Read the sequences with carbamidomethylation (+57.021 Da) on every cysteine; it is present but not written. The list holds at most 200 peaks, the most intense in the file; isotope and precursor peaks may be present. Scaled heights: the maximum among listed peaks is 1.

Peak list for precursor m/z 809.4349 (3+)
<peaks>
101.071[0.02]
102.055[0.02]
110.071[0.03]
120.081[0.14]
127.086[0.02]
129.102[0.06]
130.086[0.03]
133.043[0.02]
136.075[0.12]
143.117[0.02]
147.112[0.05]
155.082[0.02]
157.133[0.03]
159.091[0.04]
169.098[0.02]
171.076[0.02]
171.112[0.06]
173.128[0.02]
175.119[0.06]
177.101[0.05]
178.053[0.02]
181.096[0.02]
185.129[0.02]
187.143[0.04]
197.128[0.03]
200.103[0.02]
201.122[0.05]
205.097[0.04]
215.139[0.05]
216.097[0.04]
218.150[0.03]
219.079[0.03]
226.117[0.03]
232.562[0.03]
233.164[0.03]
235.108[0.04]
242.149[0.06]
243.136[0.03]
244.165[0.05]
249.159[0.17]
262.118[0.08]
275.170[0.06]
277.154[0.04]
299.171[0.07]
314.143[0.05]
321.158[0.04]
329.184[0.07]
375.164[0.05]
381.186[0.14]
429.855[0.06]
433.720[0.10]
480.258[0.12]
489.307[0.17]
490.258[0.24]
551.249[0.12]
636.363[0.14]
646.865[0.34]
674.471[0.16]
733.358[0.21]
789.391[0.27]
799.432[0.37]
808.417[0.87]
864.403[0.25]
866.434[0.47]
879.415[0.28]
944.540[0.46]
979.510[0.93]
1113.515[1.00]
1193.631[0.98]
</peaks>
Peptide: KHDTVGIDLVAM[Oxidation]SVNDIITLGAK [90%]
Modified residues: oxidation on M12; Precursor error: -2.4 ppm; Share of listed intensity explained: 31%; Bond coverage: 8 of 22; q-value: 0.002; Precursor neutral mass: 2425.283 Da; Stretches of unproven order: K1-D3, T4-D8, V10-V14, N15-I18, T19-L20
Explained peaks: H immonium (110.071), y_1-H2O (129.102), y_1-NH3 (130.086), y_1 (147.112), y_2-NH3 (201.122), y_2 (218.150), internal LGA (242.149), y_3 (275.170), b_3 (381.186), b_8^2+ (433.720), y_5 (489.307), b_9^2+ (490.258), b_14-NH3^2+ (733.358), b_8 (866.434), y_9 (944.540), b_9 (979.510)

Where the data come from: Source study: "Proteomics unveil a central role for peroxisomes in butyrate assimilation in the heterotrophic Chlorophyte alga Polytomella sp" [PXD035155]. Taxonomy: Polytomella sp. SAG 198.80. Digestion enzyme: trypsin. The instrument in this experiment was Q Exactive HF.